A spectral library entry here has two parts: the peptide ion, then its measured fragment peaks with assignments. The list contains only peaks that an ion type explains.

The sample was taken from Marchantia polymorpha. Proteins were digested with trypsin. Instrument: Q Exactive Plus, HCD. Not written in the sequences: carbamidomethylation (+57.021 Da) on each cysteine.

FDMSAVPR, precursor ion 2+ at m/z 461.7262
104.053	24	imm M
120.081	100	imm F
175.119	7	y(1)
191.085	3	internal-MS-CO
219.079	6	internal-MS
235.107	30	a(2)
255.145	16	y(2)-NH3
263.102	38	b(2)
272.171	18	y(2)
371.239	10	y(3)
442.276	29	y(4)
529.308	61	y(5)
660.348	57	y(6)
775.375	35	y(7)
Confidence in the match: firm